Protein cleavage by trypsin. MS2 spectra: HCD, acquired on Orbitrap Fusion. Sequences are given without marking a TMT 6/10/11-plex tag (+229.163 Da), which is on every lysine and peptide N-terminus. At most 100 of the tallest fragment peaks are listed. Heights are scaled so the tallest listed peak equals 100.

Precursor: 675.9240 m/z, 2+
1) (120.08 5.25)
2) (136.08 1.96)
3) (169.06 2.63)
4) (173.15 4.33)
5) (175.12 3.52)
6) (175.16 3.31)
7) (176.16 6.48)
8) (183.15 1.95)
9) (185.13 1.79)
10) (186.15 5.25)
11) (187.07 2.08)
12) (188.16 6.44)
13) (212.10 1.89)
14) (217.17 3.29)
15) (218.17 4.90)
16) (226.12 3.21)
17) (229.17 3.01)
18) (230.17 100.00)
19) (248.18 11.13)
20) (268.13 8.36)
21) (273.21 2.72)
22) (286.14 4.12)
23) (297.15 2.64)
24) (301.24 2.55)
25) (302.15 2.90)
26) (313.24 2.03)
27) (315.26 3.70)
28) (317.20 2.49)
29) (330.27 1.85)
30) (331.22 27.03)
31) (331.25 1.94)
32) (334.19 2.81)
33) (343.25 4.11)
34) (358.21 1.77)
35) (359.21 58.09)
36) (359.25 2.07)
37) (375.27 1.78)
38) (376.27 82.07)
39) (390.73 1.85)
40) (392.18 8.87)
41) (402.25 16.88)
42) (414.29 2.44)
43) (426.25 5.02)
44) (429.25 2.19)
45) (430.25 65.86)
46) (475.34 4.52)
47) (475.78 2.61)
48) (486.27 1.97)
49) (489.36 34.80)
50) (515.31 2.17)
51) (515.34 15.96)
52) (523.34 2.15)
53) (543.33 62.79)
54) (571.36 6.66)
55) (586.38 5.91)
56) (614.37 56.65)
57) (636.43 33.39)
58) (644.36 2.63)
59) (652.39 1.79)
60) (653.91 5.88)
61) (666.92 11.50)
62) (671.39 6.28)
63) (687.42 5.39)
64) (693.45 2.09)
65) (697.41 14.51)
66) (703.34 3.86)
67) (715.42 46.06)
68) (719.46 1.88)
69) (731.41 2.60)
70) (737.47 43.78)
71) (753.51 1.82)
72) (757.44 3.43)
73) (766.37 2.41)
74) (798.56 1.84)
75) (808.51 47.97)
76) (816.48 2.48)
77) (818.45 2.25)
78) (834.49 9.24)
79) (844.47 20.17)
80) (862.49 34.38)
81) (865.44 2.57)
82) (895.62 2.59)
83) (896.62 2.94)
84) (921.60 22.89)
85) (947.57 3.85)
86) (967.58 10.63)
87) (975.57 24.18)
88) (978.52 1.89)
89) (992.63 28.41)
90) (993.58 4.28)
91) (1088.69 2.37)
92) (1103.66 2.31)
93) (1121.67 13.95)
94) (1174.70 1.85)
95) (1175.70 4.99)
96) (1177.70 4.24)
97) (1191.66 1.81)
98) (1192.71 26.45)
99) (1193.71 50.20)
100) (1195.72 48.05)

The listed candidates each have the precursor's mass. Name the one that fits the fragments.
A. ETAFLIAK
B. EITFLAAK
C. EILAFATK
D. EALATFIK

Answer: D
The number of matched b and y ions is 4 for A, 4 for B, 4 for C and 14 for D.

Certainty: 0.99
Peak assignments: [(120.08, "Imm-F"), (185.13, "int AL"), (230.17, "whole tag"), (331.22, "a1"), (359.21, "b1"), (359.25, "y1-NH3"), (376.27, "y1"), (402.25, "a2"), (430.25, "b2"), (489.36, "y2"), (515.34, "a3"), (543.33, "b3"), (586.38, "a4"), (614.37, "b4"), (636.43, "y3"), (666.92, "prec-H2O++"), (687.42, "a5"), (697.41, "b5-H2O"), (715.42, "b5"), (719.46, "y4-H2O"), (737.47, "y4"), (808.51, "y5"), (834.49, "a6"), (844.47, "b6-H2O"), (862.49, "b6"), (921.60, "y6"), (947.57, "a7"), (975.57, "b7"), (992.63, "y7")]